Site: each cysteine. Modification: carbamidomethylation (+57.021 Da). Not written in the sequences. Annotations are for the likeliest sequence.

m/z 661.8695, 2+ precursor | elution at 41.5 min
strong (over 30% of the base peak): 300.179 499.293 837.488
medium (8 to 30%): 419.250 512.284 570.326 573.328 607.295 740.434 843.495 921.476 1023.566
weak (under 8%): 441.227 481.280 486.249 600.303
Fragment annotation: [(499.29, "y5"), (570.33, "y6 +A"), (740.43, "y8 +GI"), (837.49, "y9 +P"), (419.25, "y9^2"), (1023.57, "y10 +W"), (512.28, "y10^2"), (486.25, "b3 +WLW"), (481.28, "y5-18")]
Rank 1: WLWPGIAPPASK [probable]
PTMs: none
Share of listed intensity explained: 71%
Bond coverage: 5 of 11
Residues the ladder does not order: W1-L2, G5-I6, P8-K12

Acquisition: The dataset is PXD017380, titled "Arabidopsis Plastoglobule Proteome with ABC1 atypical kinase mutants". Origin (species): Arabidopsis thaliana. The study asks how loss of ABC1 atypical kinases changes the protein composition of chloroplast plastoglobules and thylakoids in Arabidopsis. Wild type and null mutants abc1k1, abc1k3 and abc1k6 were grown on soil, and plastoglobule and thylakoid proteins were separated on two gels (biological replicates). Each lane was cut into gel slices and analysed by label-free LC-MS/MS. The sample: strain: Col-0; time: 2.5 weeks growth; medium: soil, 16 hour photoperiod. Enzyme used for proteolysis: trypsin. Data acquired on Q Exactive.